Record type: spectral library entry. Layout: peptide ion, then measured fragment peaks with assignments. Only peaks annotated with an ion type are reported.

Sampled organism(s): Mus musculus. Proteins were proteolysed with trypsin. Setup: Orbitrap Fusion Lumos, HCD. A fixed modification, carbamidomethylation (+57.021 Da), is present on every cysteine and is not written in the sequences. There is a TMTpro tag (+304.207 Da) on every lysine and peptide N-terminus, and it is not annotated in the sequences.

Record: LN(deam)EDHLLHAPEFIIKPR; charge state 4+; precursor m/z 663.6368
110.071	679	immonium H
181.109	147	internal HA-CO
209.104	311	internal HA
251.151	203	internal HL
272.172	98	y2
322.188	139	internal LHA
457.731	999	b5(2+)
504.640	80	y10(3+)
514.273	400	b6(2+)
533.326	160	b2
539.362	78	y6(2+)
570.815	186	b7(2+)
639.345	123	b8(2+)
652.408	759	y8(2+)
674.866	102	b9(2+)
675.366	129	b9(2+)+i
687.926	539	y9(2+)
756.457	382	y10(2+)
777.397	840	b4
812.998	230	y11(2+)
817.560	85	y4
914.455	205	b5
1027.540	121	b6
1140.621	126	b7
1303.808	462	y8
1374.846	80	y9
Probability: 98%

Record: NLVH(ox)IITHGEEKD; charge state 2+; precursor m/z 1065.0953
305.215	795	cleaved tag
419.257	645	b1
566.347	545	y2
631.407	604	b3
695.391	368	y3
784.463	799	b4
881.453	999	y5
897.549	671	b5
1010.627	559	b6
1018.509	813	y6
1111.677	562	b7
1119.560	547	y7
Probability: 90%